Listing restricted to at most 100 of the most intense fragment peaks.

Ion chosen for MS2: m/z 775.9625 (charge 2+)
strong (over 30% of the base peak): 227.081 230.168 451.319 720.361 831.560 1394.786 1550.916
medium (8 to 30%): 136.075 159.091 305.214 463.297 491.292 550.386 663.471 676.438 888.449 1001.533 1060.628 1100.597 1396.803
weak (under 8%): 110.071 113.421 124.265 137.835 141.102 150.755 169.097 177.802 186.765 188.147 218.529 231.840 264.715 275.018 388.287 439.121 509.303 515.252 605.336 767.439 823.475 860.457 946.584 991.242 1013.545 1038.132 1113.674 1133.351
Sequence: [TMTpro]-WNDPAIVK[TMTpro]
Confidence: 99%
Runners-up: nothing close
Modifications: a TMTpro tag on the N-terminus and a TMTpro tag on K8; Formula: C60[13C]14H117N13[15N]4O18; Calculated monoisotopic mass: 1549.9114 Da; Precursor mass error: -0.6 ppm; Share of listed intensity explained: 68%; Bond coverage: 6 of 7; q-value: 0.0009; Measured neutral mass: 1549.910 Da
Peak annotations: 141.102 [int. PA-CO]; 159.091 [Imm-W]; 169.097 [int. PA]; 305.214 [tag ion]; 451.319 [y_1]; 463.297 [a_1]; 491.292 [b_1]; 550.386 [y_2]; 605.336 [b_2]; 663.471 [y_3]; 720.361 [b_3]; 831.560 [y_5]; 860.457 [a_5]; 888.449 [b_5]; 946.584 [y_6]; 1001.533 [b_6]; 1060.628 [y_7]; 1100.597 [b_7]; 1550.916 [precursor]

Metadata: The digest was prepared with trypsin. Instrument | Orbitrap Exploris 480. Peaks come from MaxQuant's processed lists, in which most multiply charged fragments are given as 1+.